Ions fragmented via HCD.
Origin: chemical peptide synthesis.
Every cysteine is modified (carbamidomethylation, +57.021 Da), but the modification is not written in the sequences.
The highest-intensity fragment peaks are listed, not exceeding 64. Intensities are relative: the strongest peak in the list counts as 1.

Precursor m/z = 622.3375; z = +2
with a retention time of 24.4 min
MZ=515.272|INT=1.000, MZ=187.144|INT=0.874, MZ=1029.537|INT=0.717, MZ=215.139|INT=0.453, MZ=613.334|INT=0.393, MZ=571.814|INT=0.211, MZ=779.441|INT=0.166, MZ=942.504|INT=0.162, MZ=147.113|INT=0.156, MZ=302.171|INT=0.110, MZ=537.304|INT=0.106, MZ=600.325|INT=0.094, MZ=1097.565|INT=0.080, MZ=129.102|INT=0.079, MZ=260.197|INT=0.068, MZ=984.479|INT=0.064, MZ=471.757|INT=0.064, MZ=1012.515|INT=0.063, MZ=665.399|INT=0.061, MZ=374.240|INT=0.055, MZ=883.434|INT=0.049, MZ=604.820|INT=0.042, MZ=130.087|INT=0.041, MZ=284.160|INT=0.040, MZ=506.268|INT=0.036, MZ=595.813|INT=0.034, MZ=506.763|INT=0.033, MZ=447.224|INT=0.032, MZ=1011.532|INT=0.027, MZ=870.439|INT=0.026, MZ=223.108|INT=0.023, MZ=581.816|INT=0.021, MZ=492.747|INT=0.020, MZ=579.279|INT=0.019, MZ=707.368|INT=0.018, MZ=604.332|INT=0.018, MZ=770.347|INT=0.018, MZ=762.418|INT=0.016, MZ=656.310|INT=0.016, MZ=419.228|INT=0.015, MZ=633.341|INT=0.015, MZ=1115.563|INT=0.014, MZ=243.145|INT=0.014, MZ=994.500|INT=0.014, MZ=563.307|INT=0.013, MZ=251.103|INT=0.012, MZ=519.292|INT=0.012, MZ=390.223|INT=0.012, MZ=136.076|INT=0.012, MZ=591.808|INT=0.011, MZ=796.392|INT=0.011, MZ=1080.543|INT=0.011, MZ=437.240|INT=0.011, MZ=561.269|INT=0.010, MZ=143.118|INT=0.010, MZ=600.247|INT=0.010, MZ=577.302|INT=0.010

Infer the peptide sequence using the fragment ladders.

Precursor record: m/z 622.3375 | charge 2+ | neutral mass 1242.660 Da.

y ions, from the C-terminus, starting at water plus a proton (19.018):
y1 147.113: +128.095 = K
y2 260.197: +113.084 = L/I
y3 374.240: +114.043 = N
y4 537.304: +163.064 = Y
y5 665.399: +128.095 = K
y6 779.441: +114.042 = N
y7 942.504: +163.063 = Y
y8 1029.537: +87.033 = S
What is left from the last y ion to MH+: 214.13 = a gap that fits L/I + T (order open)

Stepping through the b ions from the N-terminus, beginning from a proton (1.007):
b2 215.139: +214.132 = a gap that fits L/I + T (order open)
b3 302.171: +87.032 = S
b5 579.279: +277.108 = a gap that fits N + Y (order open)
b6 707.368: +128.089 = K
b7 870.439: +163.071 = Y
b8 984.479: +114.040 = N
b9 1097.565: +113.086 = L/I
(MH+ - H2O) less the final b ion: 128.09 = K

So far the sequence reads <214.132>SYNKYNLK, with masses in place of the unread parts. Leu and Ile weigh the same, so both are written L.

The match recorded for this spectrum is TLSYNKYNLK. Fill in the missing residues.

214.132 Da is TL, whose residues add up to 214.132.
Total: 1242.661 Da calculated, 1242.660 Da from the precursor.

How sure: 99%
Peak identities:
ion	m/z
y1-H2O	129.102
y1-NH3	130.087
immonium Y	136.076
y1	147.113
a2	187.144
b2	215.139
SY-CO internal	223.108
NK internal	243.145
SY internal	251.103
y2	260.197
b3-H2O	284.160
b3	302.171
y3	374.240
y6++	390.223
b4-H2O	447.224
y7++	471.757
b8++	492.747
y8-H2O++	506.268
y8-NH3++	506.763
y8++	515.272
y4-H2O	519.292
y4	537.304
b5-H2O	561.269
y9++	571.814
b5	579.279
precursor-H2O++	613.334
y5	665.399
b6	707.368
y6-NH3	762.418
y6	779.441
b7	870.439
y7	942.504
b8	984.479
y8-H2O	1011.532
y8-NH3	1012.515
y8	1029.537
b9-NH3	1080.543
b9	1097.565